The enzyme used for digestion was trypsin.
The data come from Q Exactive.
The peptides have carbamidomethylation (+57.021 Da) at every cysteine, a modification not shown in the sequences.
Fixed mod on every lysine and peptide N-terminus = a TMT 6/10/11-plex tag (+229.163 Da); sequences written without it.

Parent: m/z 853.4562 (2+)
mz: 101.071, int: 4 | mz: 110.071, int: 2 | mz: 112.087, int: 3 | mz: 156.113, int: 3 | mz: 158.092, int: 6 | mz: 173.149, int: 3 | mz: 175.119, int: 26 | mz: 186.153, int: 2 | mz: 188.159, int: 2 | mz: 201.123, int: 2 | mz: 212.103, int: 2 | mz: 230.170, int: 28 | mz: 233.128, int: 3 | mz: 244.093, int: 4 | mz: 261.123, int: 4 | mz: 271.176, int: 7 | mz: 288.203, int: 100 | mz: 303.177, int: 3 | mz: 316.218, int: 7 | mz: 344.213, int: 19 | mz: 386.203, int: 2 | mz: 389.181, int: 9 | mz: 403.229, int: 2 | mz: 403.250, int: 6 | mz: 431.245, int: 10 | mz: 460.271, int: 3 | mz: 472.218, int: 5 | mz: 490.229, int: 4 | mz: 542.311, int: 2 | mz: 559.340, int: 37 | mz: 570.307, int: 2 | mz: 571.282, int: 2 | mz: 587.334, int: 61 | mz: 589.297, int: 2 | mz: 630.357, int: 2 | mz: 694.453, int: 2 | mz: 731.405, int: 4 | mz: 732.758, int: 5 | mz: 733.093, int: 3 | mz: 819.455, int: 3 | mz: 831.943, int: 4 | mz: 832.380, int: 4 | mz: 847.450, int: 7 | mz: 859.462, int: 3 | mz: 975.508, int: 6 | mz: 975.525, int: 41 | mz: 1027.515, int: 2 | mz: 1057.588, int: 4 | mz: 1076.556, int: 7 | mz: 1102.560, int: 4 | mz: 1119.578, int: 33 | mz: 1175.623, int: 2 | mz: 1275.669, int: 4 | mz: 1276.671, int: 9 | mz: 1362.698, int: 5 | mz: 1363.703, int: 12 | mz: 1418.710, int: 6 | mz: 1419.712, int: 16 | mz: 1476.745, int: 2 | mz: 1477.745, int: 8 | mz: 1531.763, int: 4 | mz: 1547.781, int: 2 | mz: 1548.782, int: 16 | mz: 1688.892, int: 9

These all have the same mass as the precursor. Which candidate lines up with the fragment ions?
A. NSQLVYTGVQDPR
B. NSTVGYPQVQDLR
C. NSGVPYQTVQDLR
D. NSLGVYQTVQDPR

C, peptide NSGVPYQTVQDLR. The matched b and y ions number 5 for A, 11 for B, 17 for C and 5 for D.

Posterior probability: 99%
Interpreted peaks:
- 101.071: Q immonium
- 112.087: R-17 immonium
- 158.092: y1-17
- 175.119: y1
- 201.123: internal TV
- 230.170: cleaved tag
- 233.128: internal PY-28
- 244.093: internal QD
- 261.123: internal PY
- 271.176: y2-17
- 288.203: y2
- 316.218: a1
- 344.213: b1
- 386.203: y3-17
- 389.181: internal PYQ
- 403.229: y3
- 403.250: a2
- 431.245: b2
- 460.271: a3
- 490.229: internal PYQT
- 559.340: a4
- 570.307: b4-17
- 587.334: b4
- 589.297: internal PYQTV
- 630.357: y5
- 731.405: y6
- 819.455: a6
- 847.450: b6
- 859.462: y7
- 975.508: b7
- 1076.556: b8
- 1102.560: y9-17
- 1119.578: y9
- 1175.623: b9
- 1275.669: y11
- 1362.698: y12
- 1418.710: b11